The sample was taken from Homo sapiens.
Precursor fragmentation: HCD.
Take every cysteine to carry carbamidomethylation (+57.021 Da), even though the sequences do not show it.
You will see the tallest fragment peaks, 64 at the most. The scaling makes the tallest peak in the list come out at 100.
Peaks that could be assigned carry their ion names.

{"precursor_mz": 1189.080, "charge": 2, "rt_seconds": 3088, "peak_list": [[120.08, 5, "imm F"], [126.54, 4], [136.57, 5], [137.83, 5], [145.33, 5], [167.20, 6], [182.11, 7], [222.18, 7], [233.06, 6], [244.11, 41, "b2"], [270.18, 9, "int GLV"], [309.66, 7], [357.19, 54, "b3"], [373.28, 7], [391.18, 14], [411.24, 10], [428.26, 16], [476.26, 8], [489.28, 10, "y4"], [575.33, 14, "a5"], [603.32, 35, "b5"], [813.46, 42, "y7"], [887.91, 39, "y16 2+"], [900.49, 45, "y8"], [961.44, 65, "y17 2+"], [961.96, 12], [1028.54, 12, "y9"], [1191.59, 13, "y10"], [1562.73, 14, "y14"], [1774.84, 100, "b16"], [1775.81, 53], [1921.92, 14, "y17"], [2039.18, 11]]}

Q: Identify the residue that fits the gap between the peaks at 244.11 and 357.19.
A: Peak-to-peak difference 113.08; matches leucine or isoleucine (L/I), residue mass 113.08.

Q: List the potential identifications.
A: {"WGLVFPDANGEYQSPINLNSR": "high"}